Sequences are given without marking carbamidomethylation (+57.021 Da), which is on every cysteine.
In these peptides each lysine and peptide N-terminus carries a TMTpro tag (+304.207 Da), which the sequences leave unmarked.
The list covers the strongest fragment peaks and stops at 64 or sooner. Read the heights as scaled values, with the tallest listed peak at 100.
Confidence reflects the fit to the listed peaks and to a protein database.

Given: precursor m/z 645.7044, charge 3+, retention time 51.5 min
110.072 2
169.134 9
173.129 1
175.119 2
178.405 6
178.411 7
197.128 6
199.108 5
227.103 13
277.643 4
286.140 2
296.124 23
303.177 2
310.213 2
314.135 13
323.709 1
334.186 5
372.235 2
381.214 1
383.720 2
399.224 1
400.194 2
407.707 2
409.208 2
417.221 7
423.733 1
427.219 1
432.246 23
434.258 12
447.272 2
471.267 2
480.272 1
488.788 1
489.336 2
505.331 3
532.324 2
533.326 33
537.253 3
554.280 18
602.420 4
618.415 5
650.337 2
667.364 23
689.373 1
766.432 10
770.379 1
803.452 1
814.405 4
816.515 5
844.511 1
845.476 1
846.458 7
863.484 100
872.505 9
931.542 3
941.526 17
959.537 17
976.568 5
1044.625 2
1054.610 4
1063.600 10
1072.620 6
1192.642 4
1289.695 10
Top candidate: EVLPESLPVLHNQR [0.99]
PTMs: only the fixed ones; Molecular formula: C80[13C]7H144N22[15N]2O25; Calculated mass: 1934.0910 Da; Explained intensity: 90%; Source protein: HAUS augmin-like complex subunit 6 (HAUS6, Q7Z4H7); Position in protein: 619-632; Protein's organism: Homo sapiens; Measured neutral mass: 1934.091 Da; Order not shown by the fragments: none
Fragment ions: 863.48 (y7); 533.33 (b2); 432.25 (y7++); 296.12 (internal-PES-H2O); 667.36 (y5); 554.28 (y4); 941.53 (b6-H2O); 959.54 (b6); 227.10 (internal-PE); 314.14 (internal-PES); 434.26 (b1); 766.43 (y6); 1289.70 (y11); 1063.60 (y9); 169.13 (internal-PV-CO); 872.51 (b5); 417.22 (y3); 846.46 (y7-NH3); 197.13 (internal-PV); 1072.62 (b7); 976.57 (y8); 334.19 (y5++); 199.11 (internal-PE-CO); 618.42 (a3); 1054.61 (b7-H2O); 1192.64 (y10); 277.64 (y4++); 537.25 (y4-NH3); 505.33 (a2); 931.54 (a6); 383.72 (y6++); 310.21 (internal-VLP); 303.18 (y2); 175.12 (y1); 650.34 (y5-NH3); 400.19 (y3-NH3); 1044.63 (a7); 110.07 (imm H); 447.27 (internal-PVLH); 689.37 (internal-PVLHNQ); 423.73 (y7-NH3++); 844.51 (a5); 427.22 (internal-LPES); 480.27 (y8-NH3++); 488.79 (y8++)

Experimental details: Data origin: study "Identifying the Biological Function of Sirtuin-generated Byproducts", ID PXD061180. Species sampled: Homo sapiens. The sample: strain: HCT116; material: cell lysate; extract: soluble fraction after 48-58 °C heat gradient; multiplexed treatments: water control, O-acetyl-ADP-ribose, ADP-ribose, nicotinamide, NAD, AMP (1 mM each). Protease used: trypsin. Which instrument and fragmentation? Orbitrap Fusion Lumos and HCD.